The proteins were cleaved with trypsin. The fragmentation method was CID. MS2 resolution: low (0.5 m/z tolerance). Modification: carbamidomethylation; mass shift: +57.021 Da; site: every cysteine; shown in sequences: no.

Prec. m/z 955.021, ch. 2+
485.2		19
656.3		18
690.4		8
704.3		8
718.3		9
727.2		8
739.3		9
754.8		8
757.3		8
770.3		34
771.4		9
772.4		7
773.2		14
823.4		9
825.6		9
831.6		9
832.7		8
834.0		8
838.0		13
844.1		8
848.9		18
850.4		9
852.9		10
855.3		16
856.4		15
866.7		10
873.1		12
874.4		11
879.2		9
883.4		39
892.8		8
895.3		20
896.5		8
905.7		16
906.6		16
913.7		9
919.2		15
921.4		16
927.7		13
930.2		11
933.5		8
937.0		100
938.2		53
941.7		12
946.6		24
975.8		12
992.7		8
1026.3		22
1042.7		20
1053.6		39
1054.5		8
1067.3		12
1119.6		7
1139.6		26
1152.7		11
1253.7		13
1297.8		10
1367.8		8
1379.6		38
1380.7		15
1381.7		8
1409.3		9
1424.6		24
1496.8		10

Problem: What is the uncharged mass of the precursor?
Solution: Take the m/z, subtract 1.00728, multiply what remains by 2, and you get 1908.027 Da.

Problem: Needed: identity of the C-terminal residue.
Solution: K, lysine.

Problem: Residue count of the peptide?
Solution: Its length is 18 residues.

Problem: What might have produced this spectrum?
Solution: LEGIESQVVALNGNPQLK
Probability: 99%

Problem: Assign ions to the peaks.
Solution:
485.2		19 [y4]
656.3		18 [y6]
690.4		8 [unknown]
704.3		8 [unknown]
718.3		9 [unknown]
727.2		8 [unknown]
739.3		9 [b7-H2O]
754.8		8 [unknown]
757.3		8 [b7]
770.3		34 [y7]
771.4		9 [y7 isotope]
772.4		7 [unknown]
773.2		14 [unknown]
823.4		9 [unknown]
825.6		9 [unknown]
831.6		9 [unknown]
832.7		8 [unknown]
834.0		8 [y16++]
838.0		13 [unknown]
844.1		8 [unknown]
848.9		18 [unknown]
850.4		9 [unknown]
852.9		10 [unknown]
855.3		16 [unknown]
856.4		15 [b8]
866.7		10 [unknown]
873.1		12 [unknown]
874.4		11 [unknown]
879.2		9 [unknown]
883.4		39 [y8]
892.8		8 [unknown]
895.3		20 [unknown]
896.5		8 [unknown]
905.7		16 [unknown]
906.6		16 [unknown]
913.7		9 [unknown]
919.2		15 [unknown]
921.4		16 [unknown]
927.7		13 [unknown]
930.2		11 [unknown]
933.5		8 [unknown]
937.0		100 [unknown]
938.2		53 [unknown]
941.7		12 [unknown]
946.6		24 [unknown]
975.8		12 [unknown]
992.7		8 [unknown]
1026.3		22 [unknown]
1042.7		20 [unknown]
1053.6		39 [y10]
1054.5		8 [y10 isotope]
1067.3		12 [unknown]
1119.6		7 [unknown]
1139.6		26 [b11]
1152.7		11 [y11]
1253.7		13 [b12]
1297.8		10 [unknown]
1367.8		8 [y13]
1379.6		38 [unknown]
1380.7		15 [unknown]
1381.7		8 [unknown]
1409.3		9 [unknown]
1424.6		24 [b14]
1496.8		10 [y14]

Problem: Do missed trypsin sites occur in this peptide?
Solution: Count: 0.